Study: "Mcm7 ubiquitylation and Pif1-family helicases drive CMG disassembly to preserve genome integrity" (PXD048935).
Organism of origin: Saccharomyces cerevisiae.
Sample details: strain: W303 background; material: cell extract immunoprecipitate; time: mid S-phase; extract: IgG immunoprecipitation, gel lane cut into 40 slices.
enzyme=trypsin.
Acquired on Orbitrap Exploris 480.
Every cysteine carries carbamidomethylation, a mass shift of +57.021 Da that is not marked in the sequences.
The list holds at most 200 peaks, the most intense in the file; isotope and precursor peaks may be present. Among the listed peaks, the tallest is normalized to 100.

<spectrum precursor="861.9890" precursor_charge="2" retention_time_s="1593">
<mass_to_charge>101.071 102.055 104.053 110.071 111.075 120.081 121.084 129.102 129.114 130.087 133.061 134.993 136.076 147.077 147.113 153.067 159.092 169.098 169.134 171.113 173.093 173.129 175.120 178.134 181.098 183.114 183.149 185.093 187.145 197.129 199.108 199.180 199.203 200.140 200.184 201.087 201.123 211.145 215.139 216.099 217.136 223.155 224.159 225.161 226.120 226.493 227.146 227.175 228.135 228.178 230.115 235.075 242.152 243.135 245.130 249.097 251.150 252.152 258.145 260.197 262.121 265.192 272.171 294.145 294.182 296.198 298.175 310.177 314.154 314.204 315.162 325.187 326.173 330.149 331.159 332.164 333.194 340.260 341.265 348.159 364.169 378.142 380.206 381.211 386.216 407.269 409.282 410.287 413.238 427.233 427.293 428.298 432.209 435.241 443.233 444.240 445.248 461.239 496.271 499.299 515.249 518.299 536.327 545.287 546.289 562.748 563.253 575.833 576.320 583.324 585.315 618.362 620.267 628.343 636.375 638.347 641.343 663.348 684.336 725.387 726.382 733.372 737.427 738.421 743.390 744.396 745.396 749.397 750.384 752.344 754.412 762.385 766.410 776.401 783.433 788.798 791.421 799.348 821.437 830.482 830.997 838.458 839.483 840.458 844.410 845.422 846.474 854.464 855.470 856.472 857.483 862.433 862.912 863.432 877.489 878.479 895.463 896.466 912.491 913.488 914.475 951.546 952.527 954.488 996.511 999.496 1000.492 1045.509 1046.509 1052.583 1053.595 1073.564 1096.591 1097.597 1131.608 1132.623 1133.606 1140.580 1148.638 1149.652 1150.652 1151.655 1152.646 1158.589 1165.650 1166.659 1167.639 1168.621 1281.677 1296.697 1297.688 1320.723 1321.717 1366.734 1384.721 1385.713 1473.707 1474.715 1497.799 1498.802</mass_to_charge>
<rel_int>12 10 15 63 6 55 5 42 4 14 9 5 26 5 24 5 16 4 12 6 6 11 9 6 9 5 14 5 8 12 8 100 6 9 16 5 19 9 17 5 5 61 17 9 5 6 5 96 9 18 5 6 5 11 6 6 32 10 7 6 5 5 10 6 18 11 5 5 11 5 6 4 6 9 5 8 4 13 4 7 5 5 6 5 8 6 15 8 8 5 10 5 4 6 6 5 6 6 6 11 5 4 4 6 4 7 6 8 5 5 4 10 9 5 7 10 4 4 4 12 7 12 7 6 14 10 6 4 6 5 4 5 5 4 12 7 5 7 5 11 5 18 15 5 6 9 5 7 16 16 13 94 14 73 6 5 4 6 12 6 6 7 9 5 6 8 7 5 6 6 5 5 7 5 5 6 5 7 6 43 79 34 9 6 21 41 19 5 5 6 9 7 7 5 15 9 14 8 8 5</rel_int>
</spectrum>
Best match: LILSM[Oxidation]PTLTTTQIFK
ID confidence: confident
Matched intensity: 28%
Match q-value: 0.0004
Species: Saccharomyces cerevisiae
Annotated peaks: 101.071: immonium Q; 104.053: immonium M; 120.081: immonium F; 121.084: immonium F isotope; 129.102: y1-H2O; 130.087: y1-NH3; 147.113: y1; 199.180: a2; 200.184: a2 isotope; 227.175: b2; 228.178: b2 isotope; 294.182: y2; 330.149: internal-LSM[Oxidation]-H2O; 331.159: internal-TTQ; 340.260: b3; 341.265: b3 isotope; 348.159: internal-LSM[Oxidation]; 407.269: y3; 409.282: b4-H2O; 410.287: b4-H2O isotope; 413.238: internal-PTLT; 427.293: b4; 428.298: b4 isotope; 432.209: internal-TTTQ; 518.299: y4-NH3; 618.362: y5-H2O; 636.375: y5; 737.427: y6; 754.412: b7-H2O; 821.437: y7-NH3; 838.458: y7; 951.546: y8; 1052.583: y9; 1053.595: y9 isotope; 1132.623: y10-NH3; 1149.652: y10; 1296.697: y11